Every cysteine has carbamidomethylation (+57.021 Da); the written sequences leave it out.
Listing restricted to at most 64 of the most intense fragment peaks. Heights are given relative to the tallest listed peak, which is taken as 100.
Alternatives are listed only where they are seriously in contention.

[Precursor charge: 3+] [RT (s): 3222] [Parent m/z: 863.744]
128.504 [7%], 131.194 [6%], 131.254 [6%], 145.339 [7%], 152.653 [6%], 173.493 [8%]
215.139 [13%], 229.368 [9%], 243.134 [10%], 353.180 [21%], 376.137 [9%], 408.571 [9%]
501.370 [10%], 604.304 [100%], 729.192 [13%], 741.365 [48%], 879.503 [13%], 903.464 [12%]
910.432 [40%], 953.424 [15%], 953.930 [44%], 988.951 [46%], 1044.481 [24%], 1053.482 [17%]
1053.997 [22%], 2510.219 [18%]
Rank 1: ELAGLQASGTEAETENFVHPTGSSR picked at isotope +1 0.50 or ELAGLQ[Deamidated]ASGTEAETENFVHPTGSSR 0.10
Either deamidation, or the instrument picked a heavier isotope.
Peak annotations under the best match: y6 (604.304), y7 (741.365), y18^2 (953.424), y19^2 (988.951), b2 (243.134), b4-18 (353.180), a2 (215.139), y18^2 M+1 (953.930)

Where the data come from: The sample is from Homo sapiens. The protease here was trypsin. Acquired with HCD fragmentation.